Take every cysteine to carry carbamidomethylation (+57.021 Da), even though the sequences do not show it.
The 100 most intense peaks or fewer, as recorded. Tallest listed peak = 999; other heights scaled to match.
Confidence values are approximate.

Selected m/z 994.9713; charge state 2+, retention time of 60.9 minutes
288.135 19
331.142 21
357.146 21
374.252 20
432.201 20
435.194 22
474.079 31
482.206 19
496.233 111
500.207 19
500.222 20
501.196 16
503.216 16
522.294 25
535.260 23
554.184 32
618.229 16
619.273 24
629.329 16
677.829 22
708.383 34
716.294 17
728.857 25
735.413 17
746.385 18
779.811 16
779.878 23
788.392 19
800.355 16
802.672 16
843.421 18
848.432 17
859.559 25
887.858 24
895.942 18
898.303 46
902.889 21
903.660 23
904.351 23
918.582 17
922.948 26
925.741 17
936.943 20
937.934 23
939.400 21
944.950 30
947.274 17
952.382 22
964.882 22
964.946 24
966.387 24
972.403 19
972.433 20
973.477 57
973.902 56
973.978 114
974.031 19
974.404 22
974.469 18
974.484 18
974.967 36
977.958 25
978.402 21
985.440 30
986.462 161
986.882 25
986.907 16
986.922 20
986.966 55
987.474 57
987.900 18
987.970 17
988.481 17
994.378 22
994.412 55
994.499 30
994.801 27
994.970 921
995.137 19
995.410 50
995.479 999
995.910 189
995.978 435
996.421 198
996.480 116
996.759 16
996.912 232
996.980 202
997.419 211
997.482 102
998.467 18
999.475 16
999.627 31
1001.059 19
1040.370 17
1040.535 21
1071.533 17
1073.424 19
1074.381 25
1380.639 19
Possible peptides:
- TPMTSQK(carb)TFESLVDFSK	less likely
- TPMTSQKTFESLVDFSK(carb)	less likely
Neutral mass: 1987.928 Da
Assigned peaks (top candidate): 496.233: y4+, 500.222: b5-H2O+, 708.383: y6+, 779.878: y13++, 800.355: b7-NH3+, 895.942: y15++, 986.462: parent-NH3++, 1071.533: y9+

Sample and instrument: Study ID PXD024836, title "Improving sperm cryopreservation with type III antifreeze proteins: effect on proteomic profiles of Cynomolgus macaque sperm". Sample conditions: organism: Macaca fascicularis; material: sperm. The peptides result from digestion with trypsin. The instrument in this experiment was timsTOF Pro.